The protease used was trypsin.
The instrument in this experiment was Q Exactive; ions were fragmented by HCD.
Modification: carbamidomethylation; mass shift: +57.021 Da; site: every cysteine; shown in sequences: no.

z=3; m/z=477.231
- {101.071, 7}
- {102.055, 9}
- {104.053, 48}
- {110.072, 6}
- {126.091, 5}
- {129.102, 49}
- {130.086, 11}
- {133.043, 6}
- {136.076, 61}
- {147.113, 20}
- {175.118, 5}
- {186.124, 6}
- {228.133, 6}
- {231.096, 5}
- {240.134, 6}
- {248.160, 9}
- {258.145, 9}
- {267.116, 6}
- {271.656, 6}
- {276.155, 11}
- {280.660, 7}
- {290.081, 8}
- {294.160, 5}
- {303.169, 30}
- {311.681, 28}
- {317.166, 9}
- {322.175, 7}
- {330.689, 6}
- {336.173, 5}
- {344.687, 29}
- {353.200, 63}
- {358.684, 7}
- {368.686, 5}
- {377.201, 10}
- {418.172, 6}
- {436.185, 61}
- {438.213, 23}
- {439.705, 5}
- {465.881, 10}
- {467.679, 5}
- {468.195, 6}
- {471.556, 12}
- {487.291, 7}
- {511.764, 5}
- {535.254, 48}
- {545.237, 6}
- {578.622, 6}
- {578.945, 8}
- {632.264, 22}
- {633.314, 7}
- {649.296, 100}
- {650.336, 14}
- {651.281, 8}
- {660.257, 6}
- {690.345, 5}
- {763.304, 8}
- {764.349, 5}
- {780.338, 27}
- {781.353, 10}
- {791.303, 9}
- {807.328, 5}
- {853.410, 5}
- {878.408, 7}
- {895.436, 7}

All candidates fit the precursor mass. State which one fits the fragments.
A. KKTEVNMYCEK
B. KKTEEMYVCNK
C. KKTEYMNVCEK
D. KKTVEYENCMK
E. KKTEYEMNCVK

Pick C, KKTEYMNVCEK.

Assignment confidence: high, 99%
Peaks accounted for: y1 (147.113), y2 (276.155), y3 (436.185), y4 (535.254), y5 (649.296), y6 (780.338), b2++ (129.102), b4 (487.291), b7 (895.436), y1-NH3 (130.086), y2-H2O (258.145), y3-H2O (418.172), y5-NH3 (632.264), y6-NH3 (763.304), b5-NH3++ (317.166), b7-NH3 (878.408), b7-NH3++ (439.705), prec-NH3+++ (471.556), int. TE (231.096), int. CE (290.081), E immonium (102.055), M immonium (104.053), C(cam) immonium (133.043), Y immonium (136.076)